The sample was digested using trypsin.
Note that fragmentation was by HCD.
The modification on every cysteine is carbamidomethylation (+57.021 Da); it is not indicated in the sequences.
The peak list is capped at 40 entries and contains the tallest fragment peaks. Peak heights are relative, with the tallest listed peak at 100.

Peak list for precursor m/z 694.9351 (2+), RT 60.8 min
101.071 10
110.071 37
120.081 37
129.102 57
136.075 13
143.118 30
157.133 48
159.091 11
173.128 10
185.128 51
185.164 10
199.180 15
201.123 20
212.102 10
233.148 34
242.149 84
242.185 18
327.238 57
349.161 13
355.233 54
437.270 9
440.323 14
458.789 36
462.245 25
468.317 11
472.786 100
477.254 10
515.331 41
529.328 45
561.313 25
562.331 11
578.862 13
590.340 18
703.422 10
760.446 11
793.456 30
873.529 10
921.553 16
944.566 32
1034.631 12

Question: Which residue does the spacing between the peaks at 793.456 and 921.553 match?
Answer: A residue mass of 128.095, that of lysine (K), matches the observed gap of 128.097.

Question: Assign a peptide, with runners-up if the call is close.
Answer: {"LAGLLKPGGHLVTL": "99%"}

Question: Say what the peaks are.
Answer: immonium H at 110.071; a2 at 157.133; VT-CO internal at 173.128; b2 at 185.128; VT internal at 201.123; PGG internal at 212.102; y2 at 233.148; b3 at 242.149; LK internal at 242.185; a4 at 327.238; PGGH internal at 349.161; b4 at 355.233; a5 at 440.323; PGGHL internal at 462.245; b5 at 468.317; b10^2 at 472.786; b11^2 at 529.328; PGGHLV internal at 561.313; b12^2 at 578.862; y8 at 793.456; y9 at 921.553; b10 at 944.566; y10 at 1034.631

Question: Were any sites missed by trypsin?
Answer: Zero missed sites.

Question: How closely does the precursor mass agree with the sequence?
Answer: Taking 694.9348 as the calculated m/z, the error equals +0.4 ppm.

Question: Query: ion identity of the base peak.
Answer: At m/z 472.786 the ion is b10^2, which denotes the first 10 residues (LAGLLKPGGH), charge 2+.

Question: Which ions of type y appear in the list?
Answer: y2, y8, y9 and y10.